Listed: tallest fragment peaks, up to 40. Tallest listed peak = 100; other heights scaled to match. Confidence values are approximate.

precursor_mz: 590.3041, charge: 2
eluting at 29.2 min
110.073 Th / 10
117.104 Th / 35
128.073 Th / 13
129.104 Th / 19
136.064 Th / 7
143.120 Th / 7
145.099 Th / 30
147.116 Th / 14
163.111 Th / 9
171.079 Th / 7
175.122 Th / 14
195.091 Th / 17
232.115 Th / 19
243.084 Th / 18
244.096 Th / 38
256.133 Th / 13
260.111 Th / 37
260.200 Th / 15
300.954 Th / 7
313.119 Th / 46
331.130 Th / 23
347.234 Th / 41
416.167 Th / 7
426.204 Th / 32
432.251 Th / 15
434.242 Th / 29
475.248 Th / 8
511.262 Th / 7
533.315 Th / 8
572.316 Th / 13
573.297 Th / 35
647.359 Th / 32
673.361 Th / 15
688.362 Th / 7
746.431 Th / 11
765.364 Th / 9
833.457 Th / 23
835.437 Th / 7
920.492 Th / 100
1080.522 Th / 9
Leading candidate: VC[Carbamidomethyl]SSVNVGTTR 0.99
Mods: carbamidomethylation on C2
Monoisotopic mass: 1178.5714 Da
Protein: UPF0210 protein BTBSAS_10170 (BTBSAS_10170, A0A1D2KX52)
Protein positions: 143-153
Protein's organism: Brochothrix thermosphacta
Neutral mass: 1178.594 Da
Residues the ladder does not order: G8-T10
Fragment assignments: y_1+ = 175.122, a_2+ = 232.115, b_2+ = 260.111, b_4-H2O+ = 416.167, y_4+ = 434.242, y_5+ = 533.315, y_6+ = 647.359, y_7+ = 746.431, y_8+ = 833.457, y_9+ = 920.492, y_10+ = 1080.522

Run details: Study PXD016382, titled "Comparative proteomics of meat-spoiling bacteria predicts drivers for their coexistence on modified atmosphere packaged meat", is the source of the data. The sample: material: bacterial cells; medium: meat simulation medium; time: exponential growth phase. Proteolysis: trypsin. Instrument used: Q Exactive HF-X. Fragmentation used: HCD.